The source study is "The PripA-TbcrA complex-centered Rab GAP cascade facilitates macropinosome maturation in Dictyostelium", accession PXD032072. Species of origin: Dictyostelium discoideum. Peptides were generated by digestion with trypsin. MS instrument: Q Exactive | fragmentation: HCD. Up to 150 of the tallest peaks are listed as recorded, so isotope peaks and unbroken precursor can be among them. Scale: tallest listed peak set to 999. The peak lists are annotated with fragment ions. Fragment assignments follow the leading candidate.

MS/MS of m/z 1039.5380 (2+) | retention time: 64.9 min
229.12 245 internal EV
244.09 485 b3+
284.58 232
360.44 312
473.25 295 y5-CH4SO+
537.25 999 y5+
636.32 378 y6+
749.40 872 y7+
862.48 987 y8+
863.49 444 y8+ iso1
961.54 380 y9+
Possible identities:
#1 DAGLSTSEINEVILVGGM[+15.9949]TR	90%
Elemental formula: C86H148N24O33S | Precursor error: +12.2 ppm | Explained intensity: 90% | Cleavages seen: 6 of 19 | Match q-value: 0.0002 | Protein match: Heat shock 70 kDa protein, mitochondrial (mhsp70, Q8I0H7) | Observed mass: 2077.061 Da | Residues whose order the peaks leave open: D1-G3, L4-E11, G16-R20